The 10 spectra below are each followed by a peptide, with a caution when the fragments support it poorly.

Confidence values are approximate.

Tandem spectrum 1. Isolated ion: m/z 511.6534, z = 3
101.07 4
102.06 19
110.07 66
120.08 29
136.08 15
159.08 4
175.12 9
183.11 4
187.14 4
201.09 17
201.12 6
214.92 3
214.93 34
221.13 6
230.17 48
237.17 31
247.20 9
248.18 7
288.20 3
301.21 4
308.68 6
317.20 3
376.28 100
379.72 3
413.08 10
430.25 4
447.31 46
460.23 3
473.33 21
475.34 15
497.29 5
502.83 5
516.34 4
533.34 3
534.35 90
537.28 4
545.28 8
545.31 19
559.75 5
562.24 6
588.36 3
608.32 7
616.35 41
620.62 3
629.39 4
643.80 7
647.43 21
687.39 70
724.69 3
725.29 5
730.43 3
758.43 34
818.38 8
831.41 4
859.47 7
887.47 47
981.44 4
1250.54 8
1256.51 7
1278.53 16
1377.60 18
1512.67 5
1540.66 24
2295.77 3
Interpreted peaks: none
Candidate sequences: no confident match

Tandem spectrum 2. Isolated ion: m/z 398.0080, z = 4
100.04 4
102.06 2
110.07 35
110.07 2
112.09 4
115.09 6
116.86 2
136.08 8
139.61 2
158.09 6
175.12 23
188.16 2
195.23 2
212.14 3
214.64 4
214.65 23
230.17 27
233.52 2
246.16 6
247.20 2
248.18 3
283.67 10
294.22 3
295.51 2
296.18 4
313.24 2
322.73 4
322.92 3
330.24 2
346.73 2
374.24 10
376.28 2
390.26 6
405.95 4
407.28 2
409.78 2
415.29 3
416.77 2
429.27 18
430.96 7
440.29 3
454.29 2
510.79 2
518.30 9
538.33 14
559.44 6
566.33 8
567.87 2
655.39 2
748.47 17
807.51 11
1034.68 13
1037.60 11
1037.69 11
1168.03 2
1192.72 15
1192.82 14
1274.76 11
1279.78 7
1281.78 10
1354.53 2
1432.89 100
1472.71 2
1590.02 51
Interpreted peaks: none
Candidate sequences: no confident match

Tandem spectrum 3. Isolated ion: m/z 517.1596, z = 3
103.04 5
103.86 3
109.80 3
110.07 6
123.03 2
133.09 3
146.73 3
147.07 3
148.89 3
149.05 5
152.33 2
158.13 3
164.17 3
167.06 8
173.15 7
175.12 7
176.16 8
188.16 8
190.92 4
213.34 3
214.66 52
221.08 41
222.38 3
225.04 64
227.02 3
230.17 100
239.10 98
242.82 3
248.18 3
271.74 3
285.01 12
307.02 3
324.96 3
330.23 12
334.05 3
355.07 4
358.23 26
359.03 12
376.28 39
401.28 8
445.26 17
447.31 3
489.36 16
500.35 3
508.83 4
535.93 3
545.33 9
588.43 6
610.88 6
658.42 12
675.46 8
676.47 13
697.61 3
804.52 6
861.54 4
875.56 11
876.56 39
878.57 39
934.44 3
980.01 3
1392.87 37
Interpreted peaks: none
Candidate sequences: no reliable match

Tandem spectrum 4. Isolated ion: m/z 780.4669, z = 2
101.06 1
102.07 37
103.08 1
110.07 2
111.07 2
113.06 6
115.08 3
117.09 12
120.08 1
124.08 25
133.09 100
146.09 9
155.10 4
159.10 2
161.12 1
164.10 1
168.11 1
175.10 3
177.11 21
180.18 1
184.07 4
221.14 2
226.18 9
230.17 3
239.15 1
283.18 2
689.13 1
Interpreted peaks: none
Candidate sequences: no reliable match

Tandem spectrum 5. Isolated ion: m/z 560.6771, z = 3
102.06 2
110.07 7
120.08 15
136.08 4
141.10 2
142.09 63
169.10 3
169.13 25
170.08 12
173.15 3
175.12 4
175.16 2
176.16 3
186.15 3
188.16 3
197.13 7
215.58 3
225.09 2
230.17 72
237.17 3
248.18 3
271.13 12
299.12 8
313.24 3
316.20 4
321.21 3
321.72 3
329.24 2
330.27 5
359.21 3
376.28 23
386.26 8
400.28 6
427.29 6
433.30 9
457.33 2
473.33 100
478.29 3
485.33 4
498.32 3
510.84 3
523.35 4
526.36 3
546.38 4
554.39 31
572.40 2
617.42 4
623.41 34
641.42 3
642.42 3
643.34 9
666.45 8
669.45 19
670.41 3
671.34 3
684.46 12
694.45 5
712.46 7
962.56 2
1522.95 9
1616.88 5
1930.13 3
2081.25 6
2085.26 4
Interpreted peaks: none
Candidate sequences: none found

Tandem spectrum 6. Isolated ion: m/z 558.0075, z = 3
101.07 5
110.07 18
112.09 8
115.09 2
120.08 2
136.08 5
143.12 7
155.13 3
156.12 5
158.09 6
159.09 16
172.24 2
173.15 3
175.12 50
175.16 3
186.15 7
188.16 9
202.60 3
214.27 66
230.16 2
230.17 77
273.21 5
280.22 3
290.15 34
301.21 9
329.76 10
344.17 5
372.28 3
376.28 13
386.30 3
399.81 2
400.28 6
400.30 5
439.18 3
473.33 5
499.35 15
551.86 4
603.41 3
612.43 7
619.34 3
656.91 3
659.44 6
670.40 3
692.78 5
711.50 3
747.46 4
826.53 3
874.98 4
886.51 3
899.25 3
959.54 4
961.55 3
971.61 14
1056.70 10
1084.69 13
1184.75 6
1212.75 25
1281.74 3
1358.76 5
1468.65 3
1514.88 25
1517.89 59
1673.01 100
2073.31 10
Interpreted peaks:
| m/z | ion |
|---|---|
| 101.07 | imm Q |
| 112.09 | imm R-NH3 |
| 158.09 | y1-NH3 |
| 159.09 | imm W |
| 175.12 | y1 |
| 230.17 | tag ion |
| 273.21 | a1 |
| 301.21 | b1 |
| 344.17 | y2-NH3 |
| 826.53 | b4-NH3 |
| 971.61 | b6 |
| 1056.70 | a7 |
| 1084.69 | b7 |
| 1184.75 | a8 |
| 1212.75 | b8 |
Candidate sequences:
* (+229.16)-AGK(+229.16)QAGLQVWR 65%

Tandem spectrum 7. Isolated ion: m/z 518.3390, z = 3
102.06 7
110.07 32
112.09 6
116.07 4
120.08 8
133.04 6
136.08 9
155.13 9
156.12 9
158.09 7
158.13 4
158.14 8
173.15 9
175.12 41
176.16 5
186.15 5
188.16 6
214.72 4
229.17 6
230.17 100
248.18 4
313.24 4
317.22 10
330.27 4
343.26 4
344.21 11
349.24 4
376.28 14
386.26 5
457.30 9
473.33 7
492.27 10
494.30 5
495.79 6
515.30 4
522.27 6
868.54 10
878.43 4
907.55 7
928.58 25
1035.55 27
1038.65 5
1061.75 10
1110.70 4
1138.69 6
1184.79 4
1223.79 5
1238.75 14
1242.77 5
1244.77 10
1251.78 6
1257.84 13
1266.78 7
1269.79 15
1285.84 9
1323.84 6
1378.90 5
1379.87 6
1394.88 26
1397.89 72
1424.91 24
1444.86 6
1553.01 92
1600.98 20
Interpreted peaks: none
Candidate sequences: no confident match

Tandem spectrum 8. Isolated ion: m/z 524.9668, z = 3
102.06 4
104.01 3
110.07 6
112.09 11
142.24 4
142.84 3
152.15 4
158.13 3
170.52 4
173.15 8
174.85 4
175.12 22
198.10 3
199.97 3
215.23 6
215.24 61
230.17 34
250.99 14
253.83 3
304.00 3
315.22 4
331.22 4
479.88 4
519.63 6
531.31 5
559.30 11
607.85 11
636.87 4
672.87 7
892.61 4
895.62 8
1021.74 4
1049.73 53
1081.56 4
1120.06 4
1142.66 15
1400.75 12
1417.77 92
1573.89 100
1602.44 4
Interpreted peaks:
| m/z | ion |
|---|---|
| 102.06 | imm E |
| 112.09 | imm R-NH3 |
| 175.12 | y1 |
| 230.17 | tag ion |
| 331.22 | b1 |
| 531.31 | a3 |
| 559.30 | b3 |
| 1142.66 | b6 |
Candidate sequences:
* (+229.16)-TNNPK(+229.16)EAGQR 60%

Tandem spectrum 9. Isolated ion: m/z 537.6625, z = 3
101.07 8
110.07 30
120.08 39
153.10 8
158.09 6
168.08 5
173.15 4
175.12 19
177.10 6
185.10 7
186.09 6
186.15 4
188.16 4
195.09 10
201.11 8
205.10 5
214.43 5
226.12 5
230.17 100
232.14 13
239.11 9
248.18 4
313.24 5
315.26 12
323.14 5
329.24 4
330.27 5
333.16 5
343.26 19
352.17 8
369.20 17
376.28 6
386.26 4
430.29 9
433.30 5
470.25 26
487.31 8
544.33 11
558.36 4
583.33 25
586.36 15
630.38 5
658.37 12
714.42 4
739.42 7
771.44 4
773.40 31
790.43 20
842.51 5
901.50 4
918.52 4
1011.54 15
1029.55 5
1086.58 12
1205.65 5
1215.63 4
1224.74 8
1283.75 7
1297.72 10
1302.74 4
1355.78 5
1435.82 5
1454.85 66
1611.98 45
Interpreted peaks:
| m/z | ion |
|---|---|
| 120.08 | imm F |
| 230.17 | tag ion |
| 329.24 | b1 |
| 376.28 | y1 |
| 433.30 | y2 |
| 544.33 | y3-H2O |
Candidate sequences:
* (+229.16)-VSEFK(+229.16)EGK(+229.16) 40%

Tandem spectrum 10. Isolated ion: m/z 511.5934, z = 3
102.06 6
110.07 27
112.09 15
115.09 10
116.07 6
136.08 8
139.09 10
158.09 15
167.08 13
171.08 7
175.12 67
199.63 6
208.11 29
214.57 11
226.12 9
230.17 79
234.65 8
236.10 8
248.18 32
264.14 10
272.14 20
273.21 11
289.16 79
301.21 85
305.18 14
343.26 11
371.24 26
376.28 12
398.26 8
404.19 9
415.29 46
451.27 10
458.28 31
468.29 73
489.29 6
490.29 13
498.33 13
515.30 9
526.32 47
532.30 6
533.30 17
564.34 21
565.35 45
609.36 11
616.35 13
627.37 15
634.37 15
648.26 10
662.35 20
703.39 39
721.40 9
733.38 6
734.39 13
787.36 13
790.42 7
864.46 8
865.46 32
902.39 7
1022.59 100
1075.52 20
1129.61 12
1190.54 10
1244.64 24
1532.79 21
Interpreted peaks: none
Candidate sequences: no reliable match

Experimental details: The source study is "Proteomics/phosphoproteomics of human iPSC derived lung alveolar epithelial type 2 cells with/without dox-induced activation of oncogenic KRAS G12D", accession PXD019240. The sample was sourced from Homo sapiens. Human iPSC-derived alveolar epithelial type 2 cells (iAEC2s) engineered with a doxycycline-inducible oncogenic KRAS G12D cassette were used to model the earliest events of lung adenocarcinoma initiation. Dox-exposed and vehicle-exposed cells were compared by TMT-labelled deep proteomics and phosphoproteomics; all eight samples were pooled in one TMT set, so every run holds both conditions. Protease: trypsin. Mass spectrometer: Q Exactive HF-X. Processing: isotope clusters collapsed and converted to charge 1; other peaks left as measured.